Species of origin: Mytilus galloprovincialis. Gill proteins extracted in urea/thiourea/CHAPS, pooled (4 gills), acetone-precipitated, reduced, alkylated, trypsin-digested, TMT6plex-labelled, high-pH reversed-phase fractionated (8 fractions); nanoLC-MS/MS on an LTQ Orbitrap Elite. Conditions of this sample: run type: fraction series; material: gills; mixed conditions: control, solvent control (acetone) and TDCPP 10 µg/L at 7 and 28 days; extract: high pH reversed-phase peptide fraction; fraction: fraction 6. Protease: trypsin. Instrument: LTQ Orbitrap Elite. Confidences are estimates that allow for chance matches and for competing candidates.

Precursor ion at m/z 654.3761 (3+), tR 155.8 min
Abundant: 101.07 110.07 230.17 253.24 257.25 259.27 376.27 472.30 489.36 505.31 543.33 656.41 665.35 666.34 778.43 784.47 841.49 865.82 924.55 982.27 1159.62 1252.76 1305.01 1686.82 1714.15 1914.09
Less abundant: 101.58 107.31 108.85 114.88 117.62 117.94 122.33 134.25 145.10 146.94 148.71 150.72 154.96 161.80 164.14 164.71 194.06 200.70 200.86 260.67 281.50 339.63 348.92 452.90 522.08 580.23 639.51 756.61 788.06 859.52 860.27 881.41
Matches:
* [TMT6plex]-LEALQGQLTLC[Carbamidomethyl]EK[TMT6plex]: uncertain
* [TMT6plex]-LEAIQGQLTLC[Carbamidomethyl]EK[TMT6plex]: uncertain
I/L variants: identical fragment masses.
Neutral mass: 1960.106 Da
Peak labels, assuming the first:
* 101.07 = imm. Q
* 230.17 = tag ion
* 376.27 = y1
* 472.30 = b2
* 505.31 = y2
* 543.33 = b3
* 656.41 = b4
* 665.35 = y3
* 778.43 = y4
* 784.47 = b5
* 841.49 = b6